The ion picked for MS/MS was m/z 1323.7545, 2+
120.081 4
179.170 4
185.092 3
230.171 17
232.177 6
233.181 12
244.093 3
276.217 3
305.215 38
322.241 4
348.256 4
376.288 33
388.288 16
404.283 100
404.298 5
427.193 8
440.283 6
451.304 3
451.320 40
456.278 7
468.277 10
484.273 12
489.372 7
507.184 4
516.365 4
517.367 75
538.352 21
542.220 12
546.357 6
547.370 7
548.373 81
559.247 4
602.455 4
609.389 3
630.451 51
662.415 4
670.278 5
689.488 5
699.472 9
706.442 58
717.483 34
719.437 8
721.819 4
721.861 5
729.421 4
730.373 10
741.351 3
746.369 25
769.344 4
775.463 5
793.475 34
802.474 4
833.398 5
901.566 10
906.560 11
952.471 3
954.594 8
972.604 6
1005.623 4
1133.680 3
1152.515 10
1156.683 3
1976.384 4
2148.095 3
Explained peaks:
y1: 451.320
y2: 538.352
y3: 609.389
y4: 706.442
y5: 793.475
y6: 906.560
y7: 1005.623
y8: 1133.680
b1: 404.283
b2: 517.367
b3: 630.451
b4: 717.483
b6: 901.566
b7: 972.604
b9: 1156.683
y5-H2O: 775.463
b4-H2O: 699.472
b7-H2O: 954.594
a1: 376.288
a2: 489.372
a3: 602.455
a4: 689.488
int(SP): 185.092
int(QD): 244.093
int(PSGGQ): 427.193
int(PSGGQD): 542.220
tag ion: 305.215
Sequences that fit:
- (tmtpro)-VLLSPSAPSGGQDQVLSPASK(tmtpro), probability 99%
PTMs: a TMTpro tag on the N-terminus and a TMTpro tag on K21
Mass error: +2.2 ppm
Intensity explained: 65%
Bond coverage: 15 of 20
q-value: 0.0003
From protein: Tumor protein p53 binding protein, 2 (Tp53bp2, A0A8I6AMB5)
Neutral mass: 2645.494 Da
Residues whose order the peaks leave open: P5-S6, P8-S9, G10-D13

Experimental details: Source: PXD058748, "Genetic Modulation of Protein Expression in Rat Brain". Sample from Rattus norvegicus. The protease here was trypsin. Fragmentation by HCD; spectra measured on Orbitrap Fusion.